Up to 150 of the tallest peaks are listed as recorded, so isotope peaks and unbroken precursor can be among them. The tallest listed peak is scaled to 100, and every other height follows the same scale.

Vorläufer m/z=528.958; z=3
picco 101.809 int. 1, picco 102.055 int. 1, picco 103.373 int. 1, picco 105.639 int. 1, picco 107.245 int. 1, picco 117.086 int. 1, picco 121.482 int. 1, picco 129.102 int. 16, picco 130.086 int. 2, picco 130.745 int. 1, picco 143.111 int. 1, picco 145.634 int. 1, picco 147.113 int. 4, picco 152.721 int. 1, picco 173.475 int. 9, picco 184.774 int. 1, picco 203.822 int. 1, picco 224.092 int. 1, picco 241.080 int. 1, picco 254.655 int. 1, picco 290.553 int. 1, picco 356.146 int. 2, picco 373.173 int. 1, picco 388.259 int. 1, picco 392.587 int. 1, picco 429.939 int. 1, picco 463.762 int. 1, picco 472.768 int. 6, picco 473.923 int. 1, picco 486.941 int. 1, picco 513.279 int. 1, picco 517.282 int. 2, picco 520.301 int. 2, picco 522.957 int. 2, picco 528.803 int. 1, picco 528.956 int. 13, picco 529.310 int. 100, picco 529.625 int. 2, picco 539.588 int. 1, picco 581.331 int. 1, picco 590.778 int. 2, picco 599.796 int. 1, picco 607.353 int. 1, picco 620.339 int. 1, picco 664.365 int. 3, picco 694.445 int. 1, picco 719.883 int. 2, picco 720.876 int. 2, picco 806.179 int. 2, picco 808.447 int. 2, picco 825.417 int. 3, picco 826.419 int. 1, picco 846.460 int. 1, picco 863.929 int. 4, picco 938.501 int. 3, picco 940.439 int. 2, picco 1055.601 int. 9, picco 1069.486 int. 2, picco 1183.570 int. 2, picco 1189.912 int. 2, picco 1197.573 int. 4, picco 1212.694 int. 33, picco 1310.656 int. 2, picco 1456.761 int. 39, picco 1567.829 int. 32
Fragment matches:
- y12, 1456.761
- y10, 1212.694
- y1-H2O, 129.102
- prec+++, 528.956
- b10, 1197.573
- y1, 147.113
- y11++, 664.365
- prec-H2O+++, 522.957
- b11, 1310.656
- b12++, 719.883
- b3-NH3, 356.146
- b10-NH3++, 590.778
- y1-NH3, 130.086
- b3, 373.173
- y7, 846.460
- immonium E, 102.055
Best match: KEDPIRAEEELKK - 0.99
Mods: none
Formula: C68H117N19O24
Calculated monoisotopic mass: 1583.8519 Da
Intensity explained: 37%
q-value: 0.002
Taxon: Homo sapiens
Stretches of unproven order: P4-R6, A7-E10

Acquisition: The analysed material came from Homo sapiens. Recorded for this sample: material: B lymphoblastoid cells (EBV-transformed), HLA-DQ8 immunopurified peptides; extract: anti-HLA-DQ immunoaffinity, acid elution. Peptides analyzed as is, no protease digest. Acquisition was done on Orbitrap Fusion.